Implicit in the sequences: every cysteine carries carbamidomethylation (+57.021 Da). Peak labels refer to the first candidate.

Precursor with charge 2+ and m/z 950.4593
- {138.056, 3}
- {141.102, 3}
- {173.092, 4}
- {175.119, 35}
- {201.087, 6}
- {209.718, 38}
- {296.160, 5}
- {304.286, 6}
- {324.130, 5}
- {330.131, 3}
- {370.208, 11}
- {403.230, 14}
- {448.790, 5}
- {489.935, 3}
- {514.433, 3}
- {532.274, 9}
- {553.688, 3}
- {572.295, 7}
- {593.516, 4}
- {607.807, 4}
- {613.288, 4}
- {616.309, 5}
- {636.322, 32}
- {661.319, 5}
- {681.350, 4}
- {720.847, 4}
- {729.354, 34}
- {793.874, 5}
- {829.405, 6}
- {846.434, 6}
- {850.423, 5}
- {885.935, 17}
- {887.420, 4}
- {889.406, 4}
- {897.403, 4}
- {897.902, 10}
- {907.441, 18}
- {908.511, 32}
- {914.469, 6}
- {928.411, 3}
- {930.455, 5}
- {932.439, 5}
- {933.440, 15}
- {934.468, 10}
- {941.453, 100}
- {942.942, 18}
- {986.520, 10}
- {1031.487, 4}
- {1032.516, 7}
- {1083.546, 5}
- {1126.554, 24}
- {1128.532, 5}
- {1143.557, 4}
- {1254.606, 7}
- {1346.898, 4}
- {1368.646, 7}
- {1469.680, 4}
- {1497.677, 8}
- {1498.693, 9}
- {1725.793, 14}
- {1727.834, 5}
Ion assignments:
  175.12 y1
  403.23 y3
  532.27 y4
  661.32 y5
  572.30 y10++
  607.81 y11++
  636.32 y12++
  729.35 y14++
  793.87 y15++
  850.42 y16++
  885.94 y17++
  201.09 b2
  1368.65 b14
  1497.68 b15
  1725.79 b17
  887.42 y7-NH3
  1126.55 y10-NH3
  1254.61 y12-NH3
  720.85 y14-NH3++
  296.16 b3-H2O
  173.09 a2
  1469.68 a15
  941.45 p-H2O++
  1498.69 b15 isotope
Candidates: {"EALEGEGAPAASREEVER": "99%"}
Modifications: none; Elemental formula: C77H126N24O32; Calculated monoisotopic mass: 1898.8970 Da; Error: +3.7 ppm; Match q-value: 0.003; Protein match: RNA recognition motif-containing protein (TGGT1_294710, A0A125YVJ2); Organism: Toxoplasma gondii; Order not shown by the fragments: G5-E6, P9-R13, V16-E17

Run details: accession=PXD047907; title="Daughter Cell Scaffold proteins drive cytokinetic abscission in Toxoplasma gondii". Sample organism: Toxoplasma gondii GT1. The sample: material: tachyzoites. The digestion used trypsin. Run on Q Exactive.